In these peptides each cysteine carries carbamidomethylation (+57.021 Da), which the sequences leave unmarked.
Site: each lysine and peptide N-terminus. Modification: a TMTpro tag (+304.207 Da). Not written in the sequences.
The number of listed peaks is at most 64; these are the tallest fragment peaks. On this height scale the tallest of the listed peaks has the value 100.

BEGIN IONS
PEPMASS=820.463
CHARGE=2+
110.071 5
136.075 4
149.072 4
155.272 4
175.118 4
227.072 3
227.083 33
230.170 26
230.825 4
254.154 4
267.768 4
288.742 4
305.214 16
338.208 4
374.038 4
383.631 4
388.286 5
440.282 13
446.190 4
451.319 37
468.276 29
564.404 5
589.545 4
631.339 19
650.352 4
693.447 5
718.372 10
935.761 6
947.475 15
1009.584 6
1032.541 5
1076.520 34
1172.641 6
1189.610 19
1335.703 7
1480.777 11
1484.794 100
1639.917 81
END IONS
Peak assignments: 136.075 -> Imm-Y; 305.214 -> whole tag; 440.282 -> a1; 446.190 -> internal STQE; 451.319 -> y1; 468.276 -> b1; 564.404 -> y2; 631.339 -> b2; 693.447 -> y3; 718.372 -> b3; 947.475 -> b5; 1009.584 -> y6; 1076.520 -> b6; 1172.641 -> y7; 1189.610 -> b7; 1639.917 -> precursor
Match: YYSTQEIK
Conf.: near certain
PTMs: only the fixed ones | Theoretical neutral mass: 1638.9114 Da | Intensity explained: 55% | Backbone bonds with an ion: 6 of 7 | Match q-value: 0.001

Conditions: Proteins were cut into peptides with trypsin. Instrument | Orbitrap Exploris 480. Where isotope peaks gave a fragment's charge, it was converted to its singly charged m/z.